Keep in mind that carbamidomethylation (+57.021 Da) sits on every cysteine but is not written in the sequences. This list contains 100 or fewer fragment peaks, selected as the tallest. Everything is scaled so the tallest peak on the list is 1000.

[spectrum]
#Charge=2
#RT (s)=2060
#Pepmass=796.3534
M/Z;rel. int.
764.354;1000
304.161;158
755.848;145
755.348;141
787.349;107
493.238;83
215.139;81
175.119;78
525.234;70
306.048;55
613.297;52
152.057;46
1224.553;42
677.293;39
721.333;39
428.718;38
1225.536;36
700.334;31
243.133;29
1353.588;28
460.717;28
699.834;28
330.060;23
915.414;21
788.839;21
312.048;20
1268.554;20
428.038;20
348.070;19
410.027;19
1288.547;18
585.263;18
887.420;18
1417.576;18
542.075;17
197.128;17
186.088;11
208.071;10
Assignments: 175.119 (y1+) | 304.161 (y2+) | 677.293 (y5+) | 460.717 (y7++) | 525.234 (y8++) | 243.133 (b2+) | 915.414 (b8+) | 1288.547 (b11+) | 1417.576 (b12+) | 613.297 (y5-CH4SO+) | 428.718 (y7-CH4SO++) | 493.238 (y8-CH4SO++) | 1224.553 (b11-CH4SO+) | 1353.588 (b12-CH4SO+) | 215.139 (a2+) | 887.420 (a8+) | 764.354 (p-CH4SO++) | 787.349 (p-H2O++)
Candidates, best first:
#1 EIANDESRPM[Oxidation]EER (confident)
Chemical formula: C62H102N20O27S; Mass error: -1.4 ppm; Explained intensity: 72%; Bonds covered: 6 of 12

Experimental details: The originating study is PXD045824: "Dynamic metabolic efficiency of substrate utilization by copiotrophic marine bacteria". Organisms in this study: Alteromonas macleodii and Ruegeria pomeroyi DSS-3. Conditions of this sample: strain: DSS-3; material: cells; medium: glucose + acetate. The proteins underwent trypsin digestion. Recorded on Orbitrap Fusion.